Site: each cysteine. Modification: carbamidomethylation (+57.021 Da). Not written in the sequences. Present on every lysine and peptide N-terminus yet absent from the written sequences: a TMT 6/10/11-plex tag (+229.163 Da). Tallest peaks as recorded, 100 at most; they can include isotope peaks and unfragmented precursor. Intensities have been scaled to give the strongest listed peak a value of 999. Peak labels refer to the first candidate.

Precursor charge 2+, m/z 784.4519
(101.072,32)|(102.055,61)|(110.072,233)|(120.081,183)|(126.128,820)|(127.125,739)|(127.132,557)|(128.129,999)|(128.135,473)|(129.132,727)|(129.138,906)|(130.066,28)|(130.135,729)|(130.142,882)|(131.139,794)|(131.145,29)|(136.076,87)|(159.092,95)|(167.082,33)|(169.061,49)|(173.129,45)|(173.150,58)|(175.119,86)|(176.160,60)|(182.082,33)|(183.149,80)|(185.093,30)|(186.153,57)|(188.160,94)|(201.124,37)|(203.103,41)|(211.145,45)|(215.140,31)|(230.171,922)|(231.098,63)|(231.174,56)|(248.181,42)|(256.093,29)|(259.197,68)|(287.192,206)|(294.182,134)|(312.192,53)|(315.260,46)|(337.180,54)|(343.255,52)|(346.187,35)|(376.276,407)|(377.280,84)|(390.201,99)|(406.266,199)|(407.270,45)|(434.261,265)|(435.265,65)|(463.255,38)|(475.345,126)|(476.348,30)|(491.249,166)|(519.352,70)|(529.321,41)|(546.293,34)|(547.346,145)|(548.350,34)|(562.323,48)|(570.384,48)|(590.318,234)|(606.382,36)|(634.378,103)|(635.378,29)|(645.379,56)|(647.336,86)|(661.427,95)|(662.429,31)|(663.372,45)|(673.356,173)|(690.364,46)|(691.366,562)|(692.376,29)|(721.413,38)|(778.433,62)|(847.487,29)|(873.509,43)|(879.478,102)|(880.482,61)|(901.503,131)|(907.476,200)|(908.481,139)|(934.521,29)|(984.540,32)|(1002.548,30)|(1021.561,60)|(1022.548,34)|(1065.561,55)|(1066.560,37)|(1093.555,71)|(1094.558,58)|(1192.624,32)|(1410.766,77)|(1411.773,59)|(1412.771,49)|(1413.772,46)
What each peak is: 376.276 y(1) +K, 475.345 y(2) +V, 661.427 y(3) +W, 847.487 y(5) +GE, 934.521 y(6) +S, 1021.561 y(7) +S, 287.192 b(1) +G, 434.261 b(2) +F, 547.346 b(3) +L, 634.378 b(4) +S, 721.413 b(5) +S, 778.433 b(6) +G, 907.476 b(7) +E, 1093.555 b(8) +W, 1192.624 b(9) +V, 259.197 a(1), 406.266 a(2), 519.352 a(3), 606.382 a(4), 879.478 a(7), 1065.561 a(8), 102.055 imm E, 120.081 imm F, 159.092 imm W, 230.171 tag ion, 126.128 reporter, 127.125 reporter, 127.132 reporter, 128.129 reporter, 128.135 reporter, 129.132 reporter, 129.138 reporter, 130.135 reporter, 130.142 reporter, 131.139 reporter, 131.145 reporter, 231.174 tag ion iso1, 377.280 y(1) iso1, 407.270 a(2) iso1, 435.265 b(2) iso1, 476.348 y(2) iso1, 548.350 b(3) iso1, 635.378 b(4) iso1, 662.429 y(3) iso1, 880.482 a(7) iso1, 908.481 b(7) iso1, 1066.560 a(8) iso1, 1094.558 b(8) iso1
First choice: GFLSSGEWVK, confident
Formula: C68[13C]8H116N14[15N]2O19
Protein's organism: Mus musculus
Residues whose order the peaks leave open: none

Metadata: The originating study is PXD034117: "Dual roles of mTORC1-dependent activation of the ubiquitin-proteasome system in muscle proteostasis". The sample derives from Mus musculus. Sample conditions: material: skeletal muscle. Enzyme used for proteolysis: trypsin. Spectra were acquired on Q Exactive HF.